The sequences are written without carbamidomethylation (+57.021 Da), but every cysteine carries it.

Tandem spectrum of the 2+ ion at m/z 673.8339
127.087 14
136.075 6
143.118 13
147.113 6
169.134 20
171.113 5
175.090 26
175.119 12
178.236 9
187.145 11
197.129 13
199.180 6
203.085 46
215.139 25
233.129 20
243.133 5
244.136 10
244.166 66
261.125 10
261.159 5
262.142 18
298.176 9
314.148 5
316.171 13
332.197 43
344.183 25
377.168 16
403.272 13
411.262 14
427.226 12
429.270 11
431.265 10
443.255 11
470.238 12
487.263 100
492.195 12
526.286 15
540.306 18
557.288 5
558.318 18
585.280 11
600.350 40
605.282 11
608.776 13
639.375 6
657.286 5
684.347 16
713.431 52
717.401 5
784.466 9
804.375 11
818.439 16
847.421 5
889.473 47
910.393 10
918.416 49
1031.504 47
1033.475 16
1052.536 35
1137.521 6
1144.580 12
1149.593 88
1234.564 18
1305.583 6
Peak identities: 147.113 (y1), 262.142 (y2), 377.168 (y3), 492.195 (y4), 605.282 (y5), 804.375 (y7), 918.416 (y8), 1031.504 (y9), 1144.580 (y10), 203.085 (b2), 316.171 (b3), 175.090 (a2), 314.148 (int(NAQ))
Proposed sequence: AMILNAQLDN(+0.98)DK, probability 99%
Precursor error: -1.1 ppm
Residues the ladder does not order: A1-M2, A6-Q7

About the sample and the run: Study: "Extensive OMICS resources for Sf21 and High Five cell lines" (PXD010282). The study covers Spodoptera frugiperda and Trichoplusia ni. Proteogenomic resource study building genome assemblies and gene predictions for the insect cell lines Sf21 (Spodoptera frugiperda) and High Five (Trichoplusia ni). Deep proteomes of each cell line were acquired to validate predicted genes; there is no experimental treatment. Sample conditions: strain: High Five; material: cells; extract: tryptic peptides, high pH reversed-phase prefractionated; method: MaxQuant Andromeda peak list, HCD FTMS. The peptides come from proteins digested with trypsin. Fragments with a clear isotope pattern were recalculated as singly charged ions.